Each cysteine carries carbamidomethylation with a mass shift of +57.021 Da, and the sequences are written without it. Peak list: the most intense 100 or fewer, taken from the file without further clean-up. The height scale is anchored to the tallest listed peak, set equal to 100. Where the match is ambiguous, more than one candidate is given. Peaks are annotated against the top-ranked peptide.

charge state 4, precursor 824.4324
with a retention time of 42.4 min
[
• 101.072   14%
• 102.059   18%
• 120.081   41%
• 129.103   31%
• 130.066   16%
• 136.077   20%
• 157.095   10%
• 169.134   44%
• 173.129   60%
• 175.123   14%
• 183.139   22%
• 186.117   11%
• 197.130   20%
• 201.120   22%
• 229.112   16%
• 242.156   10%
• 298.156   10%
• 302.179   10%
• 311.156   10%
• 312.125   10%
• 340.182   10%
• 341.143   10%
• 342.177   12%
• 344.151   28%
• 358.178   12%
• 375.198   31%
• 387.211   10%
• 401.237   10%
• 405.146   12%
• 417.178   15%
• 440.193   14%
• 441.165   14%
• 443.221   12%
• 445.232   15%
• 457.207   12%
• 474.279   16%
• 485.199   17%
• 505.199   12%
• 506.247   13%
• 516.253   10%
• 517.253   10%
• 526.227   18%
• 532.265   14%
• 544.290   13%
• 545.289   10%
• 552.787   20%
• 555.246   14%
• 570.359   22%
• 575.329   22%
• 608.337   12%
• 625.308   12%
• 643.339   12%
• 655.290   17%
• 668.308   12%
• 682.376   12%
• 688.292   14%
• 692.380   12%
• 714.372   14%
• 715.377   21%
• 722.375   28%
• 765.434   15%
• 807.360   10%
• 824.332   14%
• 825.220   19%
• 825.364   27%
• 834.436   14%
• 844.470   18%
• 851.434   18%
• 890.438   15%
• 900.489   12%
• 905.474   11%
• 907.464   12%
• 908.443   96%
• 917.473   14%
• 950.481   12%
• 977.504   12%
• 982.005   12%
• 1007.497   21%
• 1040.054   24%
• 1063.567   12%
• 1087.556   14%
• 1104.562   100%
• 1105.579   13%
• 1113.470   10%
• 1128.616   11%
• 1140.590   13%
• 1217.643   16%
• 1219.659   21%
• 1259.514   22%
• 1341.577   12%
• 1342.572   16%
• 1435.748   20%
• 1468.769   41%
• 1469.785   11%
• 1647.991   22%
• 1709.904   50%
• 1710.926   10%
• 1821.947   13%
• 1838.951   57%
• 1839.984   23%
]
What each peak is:
375.198,y3 +NNK
722.375,y6 +FTV
851.434,y7 +E
908.443,y8 +G
1007.497,y9 +V
1104.562,y10 +P
552.787,y10++
1217.643,y11 +L
201.120,b2 +TV
643.339,b6
1128.616,b10
907.464,b24+++
358.178,y3-NH3
890.438,y8-H2O
1087.556,y10-NH3
173.129,a2
342.177,NQV internal
443.221,VTNQ internal
101.072,immonium Q
120.081,immonium F
Proposed peptide: TVTNQVSLERKPIGMFFELPVGEFTVNNK - fairly confident
Mods: none; Formula: C149H236N38O44S; Intensity explained: 30%; Bonds covered: 11 of 28; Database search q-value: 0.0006; Taxon: Cucumis melo; Residues the ladder does not order: T1-V2, T3-V6, S7-R10, K11-E18, T25-V26, N27-K29

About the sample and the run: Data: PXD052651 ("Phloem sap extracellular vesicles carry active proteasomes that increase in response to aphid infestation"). Sample origin: Cucumis melo var. momordica. Conditions of this sample: material: phloem sap extracellular vesicles. Proteins were proteolysed with trypsin. Instrument: TripleTOF 5600.